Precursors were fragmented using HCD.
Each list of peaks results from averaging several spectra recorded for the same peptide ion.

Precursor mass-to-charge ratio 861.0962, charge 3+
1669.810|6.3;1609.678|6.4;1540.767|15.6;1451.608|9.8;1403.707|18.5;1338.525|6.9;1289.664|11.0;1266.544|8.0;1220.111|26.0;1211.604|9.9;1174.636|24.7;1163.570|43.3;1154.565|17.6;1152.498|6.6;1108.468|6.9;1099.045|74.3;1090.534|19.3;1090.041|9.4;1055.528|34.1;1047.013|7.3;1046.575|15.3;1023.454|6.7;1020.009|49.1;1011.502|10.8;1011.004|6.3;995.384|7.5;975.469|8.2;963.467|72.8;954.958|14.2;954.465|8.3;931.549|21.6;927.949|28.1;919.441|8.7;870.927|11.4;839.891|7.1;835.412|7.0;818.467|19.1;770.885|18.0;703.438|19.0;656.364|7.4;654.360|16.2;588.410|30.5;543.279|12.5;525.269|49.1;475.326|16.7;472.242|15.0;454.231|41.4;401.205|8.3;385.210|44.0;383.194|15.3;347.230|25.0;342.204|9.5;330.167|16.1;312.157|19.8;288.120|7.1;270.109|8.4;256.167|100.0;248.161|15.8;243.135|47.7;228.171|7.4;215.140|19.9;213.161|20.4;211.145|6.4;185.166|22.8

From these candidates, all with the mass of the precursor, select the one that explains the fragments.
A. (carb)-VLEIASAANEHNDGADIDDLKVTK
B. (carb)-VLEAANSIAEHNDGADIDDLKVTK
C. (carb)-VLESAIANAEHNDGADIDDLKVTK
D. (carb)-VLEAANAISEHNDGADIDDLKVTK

C. Matched b and y ion counts: 23 for A, 21 for B, 28 for C and 20 for D.

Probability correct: 0.99
Peak annotations: 215.14: int LE-CO; 228.17: a2; 243.14: int LE; 248.16: y2; 256.17: b2; 270.11: int ESA-H2O; 288.12: int ESA; 312.16: int LES-H2O; 330.17: int LES; 347.23: y3; 385.21: b3; 401.21: int LESA; 454.23: b4-H2O; 472.24: b4; 475.33: y4; 525.27: b5-H2O; 543.28: b5; 588.41: y5; 656.36: b6; 703.44: y6; 770.89: y14^2; 818.47: y7; 835.41: y15^2; 870.93: y16^2; 919.44: y17-NH3^2; 927.95: y17^2; 931.55: y8; 954.47: y18-H2O^2; 954.96: y18-NH3^2; 963.47: y18^2; 1011.00: y19-H2O^2; 1011.50: y19-NH3^2; 1020.01: y19^2; 1046.58: y9; 1047.01: y20-NH3^2; 1055.53: y20^2; 1090.04: y21-H2O^2; 1090.53: y21-NH3^2; 1099.05: y21^2; 1154.57: y22-H2O^2; 1163.57: y22^2; 1174.64: y11; 1211.60: y23-NH3^2; 1220.11: y23^2; 1289.66: y12; 1403.71: y13; 1540.77: y14; 1669.81: y15